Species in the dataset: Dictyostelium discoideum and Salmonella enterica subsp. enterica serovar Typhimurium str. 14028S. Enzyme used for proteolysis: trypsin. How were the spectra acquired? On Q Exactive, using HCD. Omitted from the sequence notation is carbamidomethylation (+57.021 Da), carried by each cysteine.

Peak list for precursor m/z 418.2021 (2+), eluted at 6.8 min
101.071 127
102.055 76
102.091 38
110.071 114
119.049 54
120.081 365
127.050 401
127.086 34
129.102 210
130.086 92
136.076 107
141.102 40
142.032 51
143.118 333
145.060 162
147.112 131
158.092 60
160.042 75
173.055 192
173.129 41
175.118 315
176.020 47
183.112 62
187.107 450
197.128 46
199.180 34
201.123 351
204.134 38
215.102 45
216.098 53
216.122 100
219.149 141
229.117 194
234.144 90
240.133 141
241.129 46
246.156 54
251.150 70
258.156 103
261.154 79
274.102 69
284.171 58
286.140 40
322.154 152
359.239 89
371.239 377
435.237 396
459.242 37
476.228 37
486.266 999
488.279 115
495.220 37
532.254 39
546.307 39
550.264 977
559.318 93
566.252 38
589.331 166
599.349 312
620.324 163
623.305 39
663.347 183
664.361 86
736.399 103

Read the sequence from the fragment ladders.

The precursor's neutral mass is 834.390 Da, given m/z 418.2021 and charge 2+.

From a start of water plus a proton (19.018), the y ions read from the C-terminal end:
y1 175.118: +156.100 = R
y2 322.154: +147.036 = M(+15.99)
y3 435.237: +113.083 = L/I
y4 550.264: +115.027 = D
y5 663.347: +113.083 = L/I
Gap between the last y ion and the whole peptide (MH+): 172.05 = a gap that may be D + G (this step gives no order)

b series from the N-terminal end, starting value H+ (1.007):
b2 173.055: +172.048 = a gap that may be D + G (this step gives no order)
b3 286.140: +113.085 = L/I

These steps get as far as [172.048]LDLM(ox)R, leaving the gaps open. Leu and Ile weigh the same, so both are written L.

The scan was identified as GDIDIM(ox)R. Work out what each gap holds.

GD weighs 172.048, for the gap of 172.048.
Peptide mass: 834.391 Da (calculated).

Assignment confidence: 99%
Peak labels: {"175.12": "y1", "322.15": "y2", "435.24": "y3", "550.26": "y4", "663.35": "y5", "173.06": "b2", "286.14": "b3", "158.09": "y1-17", "258.16": "y2-64", "371.24": "y3-64", "486.27": "y4-64", "532.25": "y4-18", "599.35": "y5-64", "145.06": "a2"}